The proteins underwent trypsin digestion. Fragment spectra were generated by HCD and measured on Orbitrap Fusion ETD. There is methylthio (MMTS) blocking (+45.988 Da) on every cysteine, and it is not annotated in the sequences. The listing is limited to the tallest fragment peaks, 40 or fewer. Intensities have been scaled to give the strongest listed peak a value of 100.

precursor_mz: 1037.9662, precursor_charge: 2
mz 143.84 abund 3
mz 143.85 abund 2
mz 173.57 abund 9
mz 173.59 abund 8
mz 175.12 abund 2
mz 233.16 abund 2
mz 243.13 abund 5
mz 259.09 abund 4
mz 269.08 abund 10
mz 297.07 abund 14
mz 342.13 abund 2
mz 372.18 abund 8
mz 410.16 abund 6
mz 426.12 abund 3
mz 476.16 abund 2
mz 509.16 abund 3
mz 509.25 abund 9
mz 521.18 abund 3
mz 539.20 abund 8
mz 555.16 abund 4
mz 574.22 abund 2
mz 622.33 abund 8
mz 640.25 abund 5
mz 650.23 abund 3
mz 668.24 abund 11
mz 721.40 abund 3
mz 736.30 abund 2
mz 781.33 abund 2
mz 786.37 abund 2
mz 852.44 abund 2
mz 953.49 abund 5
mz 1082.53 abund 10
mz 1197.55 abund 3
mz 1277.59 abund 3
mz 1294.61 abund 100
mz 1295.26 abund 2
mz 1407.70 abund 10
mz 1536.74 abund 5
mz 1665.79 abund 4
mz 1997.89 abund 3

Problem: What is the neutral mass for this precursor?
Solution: 2073.918 Da, found by subtracting 1.00728 from the m/z and multiplying the difference by 2.

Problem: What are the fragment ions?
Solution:
| m/z | ion |
|---|---|
| 1294.61 | y11 |
| 297.07 | b2 |
| 668.24 | b5 |
| 1407.70 | y12 |
| 269.08 | a2 |
| 1082.53 | y9 |
| 509.25 | y4 |
| 372.18 | int(IEE) |
| 622.33 | y5 |
| 539.20 | b4 |
| 410.16 | b3 |
| 243.13 | int(IE) |
| 953.49 | y8 |
| 640.25 | a5 |
| 1536.74 | y13 |
| 259.09 | int(EE) |
| 1665.79 | y14 |
| 721.40 | y6 |
| 1197.55 | y10 |
| 521.18 | b4-18 |
| 650.23 | b5-18 |
| 1277.59 | y11-17 |
| 574.22 | int(PDETM) |
| 175.12 | y1 |
| 852.44 | y7 |
| 342.13 | int(PDE) |
| 781.33 | b6 |

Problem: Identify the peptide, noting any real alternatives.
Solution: CFIEEIPDETMVIGNYR
Probability correct: 99%
Also possible: none found

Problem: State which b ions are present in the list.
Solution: b2, b3, b4, b5 and b6.

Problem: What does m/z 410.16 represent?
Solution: Peak m/z 410.16 -> b3: the first 3 residues (CFI), charge 1+.

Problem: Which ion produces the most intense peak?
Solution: At m/z 1294.61: y11, corresponding to the last 11 residues (PDETMVIGNYR), charge 1+.

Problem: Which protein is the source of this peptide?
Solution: Transmembrane emp24 domain-containing protein 4 (Tmed4, Q8R1V4), residues 41 to 57; the same sequence is also encoded elsewhere (other genes: 1).